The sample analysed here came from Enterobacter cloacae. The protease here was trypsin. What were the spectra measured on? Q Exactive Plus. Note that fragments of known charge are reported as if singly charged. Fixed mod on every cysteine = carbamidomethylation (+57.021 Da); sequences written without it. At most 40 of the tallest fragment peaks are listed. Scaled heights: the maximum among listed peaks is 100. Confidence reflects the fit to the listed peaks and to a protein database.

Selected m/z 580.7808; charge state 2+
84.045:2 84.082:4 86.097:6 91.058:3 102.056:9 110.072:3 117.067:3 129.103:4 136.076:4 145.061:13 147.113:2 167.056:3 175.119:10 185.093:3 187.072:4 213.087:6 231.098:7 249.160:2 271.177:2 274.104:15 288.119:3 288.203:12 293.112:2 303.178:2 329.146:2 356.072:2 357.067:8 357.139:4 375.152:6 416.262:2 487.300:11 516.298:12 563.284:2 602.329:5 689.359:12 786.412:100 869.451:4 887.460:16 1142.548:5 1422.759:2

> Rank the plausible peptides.
SGETPSDALQR
Chance of being right: 0.99

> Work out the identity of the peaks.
{"y1": 175.119, "y2": 303.178, "y3": 416.262, "y4": 487.300, "y5": 602.329, "y6": 689.359, "y7": 786.412, "y8": 887.460, "b2": 145.061, "b3": 274.104, "b4": 375.152, "y8-H2O": 869.451, "b4-H2O": 357.139, "a2": 117.067, "int PS": 185.093, "int GE": 187.072, "int ET-H2O": 213.087, "int ET": 231.098, "int GET": 288.119, "immonium E-H2O": 84.045, "immonium L/I": 86.097, "immonium E": 102.056}

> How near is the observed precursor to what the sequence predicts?
Calculated m/z: 580.7807; error: +0.1 ppm.

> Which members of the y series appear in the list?
y1, y2, y3, y4, y5, y6, y7 and y8.

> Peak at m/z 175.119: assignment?
m/z 175.119 corresponds to y1, i.e. the last residue (R), charge 1+.

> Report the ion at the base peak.
The annotation at m/z 786.412 is y7, which stands for the last 7 residues (PSDALQR), charge 1+.